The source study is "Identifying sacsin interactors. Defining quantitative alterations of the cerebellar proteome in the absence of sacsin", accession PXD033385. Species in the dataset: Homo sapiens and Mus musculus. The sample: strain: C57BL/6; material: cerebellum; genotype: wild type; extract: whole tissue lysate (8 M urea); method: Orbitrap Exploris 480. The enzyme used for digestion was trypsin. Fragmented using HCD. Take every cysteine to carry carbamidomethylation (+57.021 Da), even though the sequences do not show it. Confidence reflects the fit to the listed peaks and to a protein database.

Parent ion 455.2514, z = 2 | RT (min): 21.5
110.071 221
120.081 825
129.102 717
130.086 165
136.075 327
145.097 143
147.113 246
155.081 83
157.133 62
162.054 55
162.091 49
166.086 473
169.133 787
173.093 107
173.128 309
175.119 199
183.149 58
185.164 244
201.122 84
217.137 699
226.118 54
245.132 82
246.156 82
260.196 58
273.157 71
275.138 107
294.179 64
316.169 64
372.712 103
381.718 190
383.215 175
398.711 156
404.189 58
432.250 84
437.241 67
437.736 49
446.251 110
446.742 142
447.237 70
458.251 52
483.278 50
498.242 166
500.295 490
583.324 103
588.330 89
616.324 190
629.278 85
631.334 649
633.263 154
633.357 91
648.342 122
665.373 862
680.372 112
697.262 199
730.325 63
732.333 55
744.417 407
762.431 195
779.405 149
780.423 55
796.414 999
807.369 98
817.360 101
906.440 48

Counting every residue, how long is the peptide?
Residue count: 8.

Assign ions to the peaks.
166.086 is y1 +F, 294.179 is y2 +K, 665.373 is y6, 796.414 is y7 +M, 398.711 is y7 2+, 245.132 is b2 +LM, 458.251 is b4 +GR, 616.324 is b6 +GT, 744.417 is b7 +K, 372.712 is b7 2+, 648.342 is y6-NH3, 217.137 is a2, 588.330 is a6, 446.251 is p-H2O 2+, 446.742 is p-NH3 2+, 120.081 is Imm-F

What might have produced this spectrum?
LMGRGTKF (strong)